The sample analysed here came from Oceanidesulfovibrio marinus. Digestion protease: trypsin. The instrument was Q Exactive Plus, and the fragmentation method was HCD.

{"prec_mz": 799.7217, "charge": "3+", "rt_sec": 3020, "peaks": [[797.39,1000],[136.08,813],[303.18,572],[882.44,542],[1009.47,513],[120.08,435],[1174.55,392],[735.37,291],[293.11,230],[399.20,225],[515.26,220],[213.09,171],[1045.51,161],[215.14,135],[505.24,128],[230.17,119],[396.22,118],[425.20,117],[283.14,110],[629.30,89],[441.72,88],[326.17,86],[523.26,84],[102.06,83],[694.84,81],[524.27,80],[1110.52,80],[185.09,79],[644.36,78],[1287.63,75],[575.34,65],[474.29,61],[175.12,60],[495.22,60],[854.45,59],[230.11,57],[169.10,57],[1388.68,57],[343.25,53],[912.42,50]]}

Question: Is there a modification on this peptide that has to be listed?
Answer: Affirmative: a TMT 6/10/11-plex tag on the N-terminus and carbamidomethylation on C4.

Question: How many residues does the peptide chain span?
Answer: A total of 18 residues.

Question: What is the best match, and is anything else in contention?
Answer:
1) [TMT6plex]-LMTC[Carbamidomethyl]FYELTPDPANPDQR (99%)

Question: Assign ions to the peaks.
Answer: [(797.39, "y7"), (136.08, "immonium Y"), (303.18, "y2"), (882.44, "b5"), (1009.47, "y9"), (120.08, "immonium F"), (1174.55, "b7"), (735.37, "b4"), (293.11, "YE internal"), (399.20, "y7^2"), (515.26, "y4"), (213.09, "PD internal"), (1045.51, "b6"), (215.14, "LT internal"), (505.24, "y9^2"), (230.17, "tag ion"), (283.14, "PAN internal"), (629.30, "y5"), (102.06, "immonium E"), (1110.52, "y10"), (185.09, "PD-28 internal"), (1287.63, "b8"), (575.34, "b3"), (474.29, "b2"), (175.12, "y1"), (495.22, "PDPAN internal"), (854.45, "a5"), (169.10, "PA internal"), (1388.68, "b9"), (343.25, "b1"), (912.42, "y8")]

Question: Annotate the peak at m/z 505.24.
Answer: The ion at m/z 505.24 is y9^2, corresponding to the last 9 residues (PDPANPDQR), charge 2+.